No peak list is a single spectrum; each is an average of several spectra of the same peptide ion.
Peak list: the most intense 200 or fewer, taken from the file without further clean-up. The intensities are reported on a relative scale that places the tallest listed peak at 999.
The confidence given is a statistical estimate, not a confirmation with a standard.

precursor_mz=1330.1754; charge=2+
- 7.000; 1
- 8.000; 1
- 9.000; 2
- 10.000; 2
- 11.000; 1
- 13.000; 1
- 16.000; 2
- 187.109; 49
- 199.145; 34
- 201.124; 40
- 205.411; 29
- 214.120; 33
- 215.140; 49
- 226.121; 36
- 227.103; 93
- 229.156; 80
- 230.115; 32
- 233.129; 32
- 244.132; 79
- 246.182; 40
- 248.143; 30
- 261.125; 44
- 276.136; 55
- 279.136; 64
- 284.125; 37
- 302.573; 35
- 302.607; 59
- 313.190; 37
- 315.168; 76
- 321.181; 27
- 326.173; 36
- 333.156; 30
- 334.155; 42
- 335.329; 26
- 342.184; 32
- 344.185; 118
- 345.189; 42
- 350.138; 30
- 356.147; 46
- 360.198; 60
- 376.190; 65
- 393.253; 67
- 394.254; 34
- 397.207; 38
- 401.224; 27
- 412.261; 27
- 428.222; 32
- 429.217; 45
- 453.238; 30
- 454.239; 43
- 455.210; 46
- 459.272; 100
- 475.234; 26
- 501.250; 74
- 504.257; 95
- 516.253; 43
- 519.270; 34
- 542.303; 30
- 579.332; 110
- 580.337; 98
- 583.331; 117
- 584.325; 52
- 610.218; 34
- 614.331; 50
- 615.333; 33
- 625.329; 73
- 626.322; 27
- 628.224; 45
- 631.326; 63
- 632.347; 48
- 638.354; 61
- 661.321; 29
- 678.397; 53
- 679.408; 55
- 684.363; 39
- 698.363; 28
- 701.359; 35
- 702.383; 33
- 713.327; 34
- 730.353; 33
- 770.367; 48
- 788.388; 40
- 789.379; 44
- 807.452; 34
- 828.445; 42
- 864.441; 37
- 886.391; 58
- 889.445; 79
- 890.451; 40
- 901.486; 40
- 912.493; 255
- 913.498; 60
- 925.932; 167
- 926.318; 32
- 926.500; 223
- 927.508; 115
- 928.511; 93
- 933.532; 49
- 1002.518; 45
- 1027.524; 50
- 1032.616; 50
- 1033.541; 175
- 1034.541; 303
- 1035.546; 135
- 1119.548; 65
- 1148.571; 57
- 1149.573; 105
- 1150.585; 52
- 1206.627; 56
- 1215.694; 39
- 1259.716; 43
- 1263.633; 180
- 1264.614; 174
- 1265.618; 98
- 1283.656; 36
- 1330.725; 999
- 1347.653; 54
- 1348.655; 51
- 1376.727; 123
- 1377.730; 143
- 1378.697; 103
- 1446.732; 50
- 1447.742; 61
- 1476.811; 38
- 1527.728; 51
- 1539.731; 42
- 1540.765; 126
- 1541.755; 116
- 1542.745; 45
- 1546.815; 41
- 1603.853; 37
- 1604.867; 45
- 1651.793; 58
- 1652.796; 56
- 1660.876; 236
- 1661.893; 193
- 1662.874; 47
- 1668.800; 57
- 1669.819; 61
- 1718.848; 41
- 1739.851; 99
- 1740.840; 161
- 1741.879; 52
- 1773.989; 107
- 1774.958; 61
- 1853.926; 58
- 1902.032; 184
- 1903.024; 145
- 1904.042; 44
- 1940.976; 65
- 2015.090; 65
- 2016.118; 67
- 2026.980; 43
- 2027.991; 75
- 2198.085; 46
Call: GGDDSNVIGAIGGAVLGGFLGNTIGGGTGR (0.90)
Modifications: none
Chemical formula: C112H183N35O40
Bonds covered: 13 of 29
Fragment assignments: 504.257 (y6), 889.445 (y10), 1002.518 (y11), 1149.573 (y12), 1206.627 (y13), 1263.633 (y14), 1376.727 (y15), 1546.815 (y17), 1603.853 (y18), 1660.876 (y19), 1773.989 (y20), 1902.032 (y22), 2015.090 (y23), 886.391 (b10), 1283.656 (b15), 315.168 (y3-18), 429.217 (y5-18), 701.359 (y8-17), 1264.614 (y28-17(2+)), 628.224 (b7-17), 1378.697 (b16-18), 890.451 (y10 M+1), 1150.585 (y12 M+1), 1377.730 (y15 M+1), 1604.867 (y18 M+1), 1661.893 (y19 M+1), 1662.874 (y19 M+2), 1903.024 (y22 M+1), 1904.042 (y22 M+2), 2016.118 (y23 M+1)

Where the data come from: The sample under study is from Escherichia coli. Fragmentation = HCD.